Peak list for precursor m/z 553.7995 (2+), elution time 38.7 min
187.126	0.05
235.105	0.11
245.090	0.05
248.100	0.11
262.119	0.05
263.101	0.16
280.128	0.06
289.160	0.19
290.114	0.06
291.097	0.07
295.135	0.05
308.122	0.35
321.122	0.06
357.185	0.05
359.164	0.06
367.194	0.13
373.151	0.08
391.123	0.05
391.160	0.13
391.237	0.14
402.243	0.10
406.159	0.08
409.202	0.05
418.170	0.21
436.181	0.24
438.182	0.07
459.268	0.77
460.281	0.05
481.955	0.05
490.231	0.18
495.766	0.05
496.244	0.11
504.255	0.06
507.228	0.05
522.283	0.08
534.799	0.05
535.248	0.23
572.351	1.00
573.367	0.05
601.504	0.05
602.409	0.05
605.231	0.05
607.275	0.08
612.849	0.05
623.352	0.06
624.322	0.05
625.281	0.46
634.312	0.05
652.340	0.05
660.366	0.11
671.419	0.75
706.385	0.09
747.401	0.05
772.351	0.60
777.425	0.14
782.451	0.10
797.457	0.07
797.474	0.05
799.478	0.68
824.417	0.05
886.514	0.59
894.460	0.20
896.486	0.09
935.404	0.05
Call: (cam)-YSQVLGLGGR [probable, 85%]
Modifications: carbamidomethylation on the N-terminus
Chemical formula: C48H79N15O15
Monoisotopic mass: 1105.5880 Da
Protein: DNA repair protein XRCC1 (XRCC1, P18887)
Species: Homo sapiens
Order taken from the database: G8-R10
Peak annotations: 280.128 a2, 289.160 y3, 290.114 b2-H2O, 308.122 b2, 402.243 y4, 418.170 b3-H2O, 436.181 b3, 459.268 y5, 535.248 b4, 572.351 y6, 671.419 y7, 782.451 y8-NH3, 799.478 y8, 886.514 y9

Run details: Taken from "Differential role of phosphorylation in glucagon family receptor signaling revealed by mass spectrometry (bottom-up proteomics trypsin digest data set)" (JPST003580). Derived from Homo sapiens. Sample conditions: strain: FreeStyle 293-F; material: cells; treatment: biotinylated GCGR agonist; dose: 1 µM; time: 10 min. The proteins were cleaved with trypsin.